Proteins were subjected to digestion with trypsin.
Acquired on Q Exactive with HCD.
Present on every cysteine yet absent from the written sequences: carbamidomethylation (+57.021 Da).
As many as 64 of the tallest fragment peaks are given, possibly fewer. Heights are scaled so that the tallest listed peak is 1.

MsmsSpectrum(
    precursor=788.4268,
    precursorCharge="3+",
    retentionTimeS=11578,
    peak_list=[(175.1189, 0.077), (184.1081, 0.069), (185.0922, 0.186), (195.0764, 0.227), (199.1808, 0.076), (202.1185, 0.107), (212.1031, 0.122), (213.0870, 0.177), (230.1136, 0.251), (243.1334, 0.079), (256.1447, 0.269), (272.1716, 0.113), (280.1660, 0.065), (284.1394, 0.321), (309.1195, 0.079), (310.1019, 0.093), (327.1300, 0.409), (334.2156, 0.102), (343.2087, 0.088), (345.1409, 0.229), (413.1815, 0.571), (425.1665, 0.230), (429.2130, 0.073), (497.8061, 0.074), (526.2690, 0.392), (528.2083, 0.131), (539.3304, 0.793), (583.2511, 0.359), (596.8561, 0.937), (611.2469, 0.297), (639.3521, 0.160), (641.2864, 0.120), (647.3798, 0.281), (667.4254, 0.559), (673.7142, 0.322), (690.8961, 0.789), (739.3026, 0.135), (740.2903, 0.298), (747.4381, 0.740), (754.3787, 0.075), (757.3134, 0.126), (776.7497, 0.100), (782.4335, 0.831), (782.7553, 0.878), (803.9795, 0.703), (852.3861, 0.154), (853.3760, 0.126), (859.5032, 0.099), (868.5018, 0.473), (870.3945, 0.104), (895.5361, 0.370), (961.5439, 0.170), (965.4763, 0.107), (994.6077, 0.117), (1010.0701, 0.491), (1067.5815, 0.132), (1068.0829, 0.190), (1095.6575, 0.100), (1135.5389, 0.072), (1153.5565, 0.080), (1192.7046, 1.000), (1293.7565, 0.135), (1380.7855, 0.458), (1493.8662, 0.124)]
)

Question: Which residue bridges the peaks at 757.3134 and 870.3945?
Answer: Observed difference: 113.0811. Matching residue: leucine or isoleucine (L/I). Residue mass: 113.0841.

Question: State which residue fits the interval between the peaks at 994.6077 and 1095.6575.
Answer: The peaks are 101.0498 apart, matching threonine (T) with residue mass 101.0477.

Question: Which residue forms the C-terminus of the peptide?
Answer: Residue: arginine (R).

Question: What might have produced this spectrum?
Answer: QTDPWELISTPTVLDKPVAPR - secure

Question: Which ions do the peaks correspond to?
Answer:
175.12 y1
202.12 a2
212.10 b2-18
213.09 b2-17
230.11 b2
243.13 internal-EL
256.14 internal-PW-28
272.17 y2
284.14 internal-PW
327.13 b3-18
334.22 y6^2
343.21 y3
345.14 b3
413.18 internal-PWE
425.17 b4-17
429.21 internal-WEL
497.81 y9^2
526.27 internal-PWEL
528.21 internal-DPWE
539.33 y5
596.86 y11^2
611.25 b5-17
639.35 internal-PWELI
647.38 y12^2
667.43 y6
673.71 y18^3
690.90 y13^2
739.30 b6-18
740.29 b6-17
747.44 y14^2
757.31 b6
782.76 precursor-17^3
803.98 y15^2
852.39 b7-18
853.38 b7-17
859.50 y16-18^2
868.50 y16^2
870.39 b7
895.54 y8
961.54 y17^2
965.48 b8-18
994.61 y9
1010.07 y18^2
1067.58 y19^2
1068.08 y19^2 13C
1095.66 y10
1153.56 b10-18
1192.70 y11
1293.76 y12
1380.79 y13
1493.87 y14